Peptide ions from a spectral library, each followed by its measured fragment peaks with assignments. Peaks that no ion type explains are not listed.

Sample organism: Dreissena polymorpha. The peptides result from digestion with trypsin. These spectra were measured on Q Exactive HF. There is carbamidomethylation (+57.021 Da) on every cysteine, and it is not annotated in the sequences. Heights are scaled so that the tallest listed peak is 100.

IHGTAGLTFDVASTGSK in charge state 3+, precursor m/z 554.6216
120.081 (100) immonium F
129.102 (60) y1-H2O
130.086 (16) y1-NH3
147.112 (27) y1
251.148 (15) b2
263.103 (15) int FD
291.165 (18) y3
392.213 (12) y4
479.244 (27) y5
480.260 (14) b5
537.277 (25) b6
550.281 (43) y6
622.367 (9) a7
649.350 (22) y7
650.359 (29) b7
733.393 (18) b8-H2O
751.407 (13) b8
764.380 (33) y8
911.436 (12) y9
Certainty: 0.99

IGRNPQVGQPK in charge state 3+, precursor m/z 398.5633
84.045 (13) immonium Q-NH3
84.081 (45) immonium K-NH3
86.097 (100) immonium L/I
101.071 (11) immonium Q
129.102 (55) y1-H2O
130.086 (13) y1-NH3
147.113 (18) y1
226.154 (15) y2-H2O
244.165 (70) y2
429.246 (13) y4
441.258 (19) b4
528.314 (12) y5
532.288 (13) y10-NH3++
540.799 (17) y10++
666.366 (4) b6
Certainty: 0.99

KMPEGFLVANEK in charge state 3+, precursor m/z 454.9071
102.055 (14) immonium E
120.081 (100) immonium F
129.102 (74) y1-H2O
130.086 (21) y1-NH3
147.113 (26) y1
258.145 (6) y2-H2O
276.155 (13) y2
284.123 (16) int PEG
390.199 (14) y3
431.192 (23) int PEGF
461.235 (47) y4
560.302 (45) y5
673.394 (6) y6
690.337 (14) b6
Certainty: 0.99